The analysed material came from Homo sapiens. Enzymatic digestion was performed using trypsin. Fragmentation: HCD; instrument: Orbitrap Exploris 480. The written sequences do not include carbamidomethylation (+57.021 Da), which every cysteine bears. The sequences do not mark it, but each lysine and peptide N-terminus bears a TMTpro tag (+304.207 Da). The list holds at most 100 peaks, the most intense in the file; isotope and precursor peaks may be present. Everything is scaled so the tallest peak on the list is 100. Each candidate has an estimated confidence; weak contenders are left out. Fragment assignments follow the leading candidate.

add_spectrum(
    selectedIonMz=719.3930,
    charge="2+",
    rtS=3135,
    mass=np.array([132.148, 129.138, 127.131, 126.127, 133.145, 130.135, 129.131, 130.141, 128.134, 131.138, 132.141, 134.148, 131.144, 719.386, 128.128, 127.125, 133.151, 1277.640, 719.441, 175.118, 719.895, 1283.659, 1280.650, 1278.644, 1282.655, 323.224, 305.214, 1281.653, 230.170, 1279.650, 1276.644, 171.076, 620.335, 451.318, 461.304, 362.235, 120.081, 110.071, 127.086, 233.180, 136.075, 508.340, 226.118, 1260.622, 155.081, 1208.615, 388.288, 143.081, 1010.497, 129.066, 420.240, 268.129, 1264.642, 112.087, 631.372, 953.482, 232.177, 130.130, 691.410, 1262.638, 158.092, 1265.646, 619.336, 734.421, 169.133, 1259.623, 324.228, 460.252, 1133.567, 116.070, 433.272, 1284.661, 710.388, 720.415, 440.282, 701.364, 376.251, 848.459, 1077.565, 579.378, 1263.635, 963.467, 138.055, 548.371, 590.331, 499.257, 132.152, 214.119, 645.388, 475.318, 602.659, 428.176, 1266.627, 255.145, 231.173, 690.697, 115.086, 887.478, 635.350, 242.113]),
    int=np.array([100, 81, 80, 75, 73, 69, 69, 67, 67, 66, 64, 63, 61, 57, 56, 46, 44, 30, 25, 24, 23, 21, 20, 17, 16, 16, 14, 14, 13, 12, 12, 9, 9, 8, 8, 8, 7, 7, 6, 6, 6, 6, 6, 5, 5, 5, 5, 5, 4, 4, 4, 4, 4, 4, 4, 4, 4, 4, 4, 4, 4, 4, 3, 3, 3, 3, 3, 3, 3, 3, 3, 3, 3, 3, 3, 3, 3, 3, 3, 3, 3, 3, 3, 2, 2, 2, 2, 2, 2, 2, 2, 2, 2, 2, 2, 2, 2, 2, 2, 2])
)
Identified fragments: 175.12: y1, 590.33: y6, 963.47: y9, 362.24: b1, 475.32: b2, 635.35: b3, 734.42: b4, 848.46: b5, 1077.57: b8, 158.09: y1-NH3, 710.39: p-H2O²⁺, 112.09: Imm-R-NH3, 305.21: whole tag, 126.13: reporter, 127.13: reporter, 127.13: reporter, 128.13: reporter, 128.13: reporter, 129.13: reporter, 129.14: reporter, 130.13: reporter, 130.14: reporter, 130.14: reporter, 131.14: reporter, 131.14: reporter, 132.14: reporter, 132.15: reporter, 132.15: reporter, 133.15: reporter, 133.15: reporter, 134.15: reporter
Best hit: GLCVNASAVSR - good
Modifications: only the fixed ones; Calculated mass: 1436.7730 Da; Error: -1.1 ppm; Matched intensity: 70%; Bonds covered: 7 of 10; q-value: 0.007; Taxon: Homo sapiens; Precursor neutral mass: 1436.771 Da; Stretches of unproven order: A6-A8, V9-S10